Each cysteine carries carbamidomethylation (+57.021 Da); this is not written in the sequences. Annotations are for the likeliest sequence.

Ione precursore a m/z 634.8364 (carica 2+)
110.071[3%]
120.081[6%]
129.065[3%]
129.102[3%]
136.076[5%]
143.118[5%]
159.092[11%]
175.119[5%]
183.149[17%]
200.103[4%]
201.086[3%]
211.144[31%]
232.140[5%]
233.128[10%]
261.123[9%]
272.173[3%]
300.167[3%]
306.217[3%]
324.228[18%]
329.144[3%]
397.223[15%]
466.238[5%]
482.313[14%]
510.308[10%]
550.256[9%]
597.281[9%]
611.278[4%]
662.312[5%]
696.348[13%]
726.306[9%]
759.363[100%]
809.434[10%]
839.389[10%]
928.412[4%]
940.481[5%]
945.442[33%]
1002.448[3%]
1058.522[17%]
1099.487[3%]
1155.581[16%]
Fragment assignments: y1 +R 175.119 | y6 662.312 | y7 +P 759.363 | y8 +W 945.442 | y9 +L 1058.522 | y10 +P 1155.581 | b2 +LP 211.144 | b3 +L 324.228 | b4 +W 510.308 | y3-NH3 300.167 | y8-NH3 928.412 | b3-H2O 306.217 | a2 183.149 | a4 482.313 | internal-EA 201.086 | internal-PLW 397.223 | immonium W 159.092
Match: LPLWPSEEAAR (0.99)
Formula: C58H89N15O17
Mass error: +1.7 ppm
Backbone bonds with an ion: 6 of 10
Protein's organism: Arabidopsis thaliana

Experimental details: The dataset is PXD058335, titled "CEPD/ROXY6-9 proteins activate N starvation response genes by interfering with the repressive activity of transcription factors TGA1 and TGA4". Taxonomy: Arabidopsis thaliana. Experimental condition: strain: Col-0; material: root; treatment: biotin 150 µM, 1 h; extract: streptavidin pull-down of biotinylated proteins. Proteins were subjected to digestion with trypsin. The measurements were made on Q Exactive HF. Multiply charged fragments may be listed at their singly charged m/z, since the data were charge-deconvoluted.